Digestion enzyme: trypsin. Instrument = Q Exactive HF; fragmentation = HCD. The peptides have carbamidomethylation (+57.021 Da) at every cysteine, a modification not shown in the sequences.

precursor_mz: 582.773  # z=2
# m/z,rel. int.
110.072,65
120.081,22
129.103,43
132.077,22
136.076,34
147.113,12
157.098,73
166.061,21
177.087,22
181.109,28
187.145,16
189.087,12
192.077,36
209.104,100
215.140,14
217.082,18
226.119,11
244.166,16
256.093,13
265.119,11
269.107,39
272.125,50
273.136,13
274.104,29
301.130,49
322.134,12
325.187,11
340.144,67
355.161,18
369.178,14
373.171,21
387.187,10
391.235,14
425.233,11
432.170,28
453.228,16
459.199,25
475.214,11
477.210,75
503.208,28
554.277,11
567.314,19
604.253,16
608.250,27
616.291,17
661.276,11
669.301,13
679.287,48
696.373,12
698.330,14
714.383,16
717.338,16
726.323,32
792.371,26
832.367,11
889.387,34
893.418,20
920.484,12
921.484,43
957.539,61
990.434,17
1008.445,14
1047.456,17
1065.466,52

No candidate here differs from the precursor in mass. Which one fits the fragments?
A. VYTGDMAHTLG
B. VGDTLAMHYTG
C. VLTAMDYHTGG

Answer: B
Matching b and y ions: 1 for A, 11 for B and 1 for C.

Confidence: 99%
Fragment matches:
mz,ion
110.072,Imm-H
129.103,a2+
136.076,Imm-Y
157.098,b2+
177.087,y2+
187.145,TL-CO internal
189.087,DT-CO internal
215.140,TL internal
217.082,DT internal
256.093,GDT-H2O internal
265.119,YT internal
269.107,MH internal
272.125,b3+
273.136,HY-CO internal
274.104,GDT internal
301.130,HY internal
340.144,AMH internal
355.161,b4-H2O+
373.171,b4+
387.187,GDTL internal
432.170,MHY internal
453.228,LAMH internal
459.199,y4-H2O+
477.210,y4+
503.208,AMHY internal
608.250,y5+
661.276,y6-H2O+
679.287,y6+
792.371,y7+
893.418,y8+
990.434,y9-H2O+
1008.445,y9+
1047.456,y10-H2O+
1065.466,y10+